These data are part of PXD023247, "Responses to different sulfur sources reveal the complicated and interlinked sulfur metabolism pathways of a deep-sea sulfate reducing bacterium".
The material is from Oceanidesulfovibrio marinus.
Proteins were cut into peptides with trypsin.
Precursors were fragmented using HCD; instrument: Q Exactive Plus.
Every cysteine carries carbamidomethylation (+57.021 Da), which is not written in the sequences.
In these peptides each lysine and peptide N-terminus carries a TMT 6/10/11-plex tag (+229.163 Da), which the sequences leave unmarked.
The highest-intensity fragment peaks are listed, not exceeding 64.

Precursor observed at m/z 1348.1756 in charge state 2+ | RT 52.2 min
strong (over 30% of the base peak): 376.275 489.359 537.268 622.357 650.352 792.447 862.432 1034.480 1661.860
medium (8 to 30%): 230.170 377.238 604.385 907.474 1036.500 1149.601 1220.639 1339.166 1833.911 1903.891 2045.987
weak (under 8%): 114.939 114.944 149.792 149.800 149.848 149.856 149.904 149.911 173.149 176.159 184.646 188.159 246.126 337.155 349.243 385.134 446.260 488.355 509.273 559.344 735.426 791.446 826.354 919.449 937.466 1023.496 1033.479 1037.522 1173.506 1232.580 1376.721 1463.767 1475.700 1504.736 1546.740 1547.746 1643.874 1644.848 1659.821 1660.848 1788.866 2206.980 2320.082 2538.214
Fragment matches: {"y1 +K": 376.28, "y2 +I": 489.36, "y3 +D": 604.39, "y4 +M": 735.43, "y5 +G": 792.45, "y6 +D": 907.47, "y8 +LE": 1149.60, "y9 +A": 1220.64, "y11 +GV": 1376.72, "y12 +S": 1463.77, "y14 +PT": 1661.86, "y16 +GD": 1833.91, "y18 +PD": 2045.99, "y18^2": 1023.50, "b1 +F": 377.24, "b2 +C": 537.27, "b3 +I": 650.35, "b5 +PD": 862.43, "b6 +G": 919.45, "b7 +D": 1034.48, "b9 +PT": 1232.58, "b12 +SGV": 1475.70, "b13 +A": 1546.74, "b14 +L": 1659.82, "b15 +E": 1788.87, "b16 +D": 1903.89, "b19 +GMD": 2206.98, "b20 +I": 2320.08, "a1": 349.24, "a2": 509.27, "a3": 622.36, "precursor-H2O^2": 1339.17, "int. PDGD": 385.13, "whole tag": 230.17, "b13 iso1": 1547.75}
Plausible peptides:
#1 FCIPDGDPTSGVALEDGMDIK (0.99)
Mods: only the fixed ones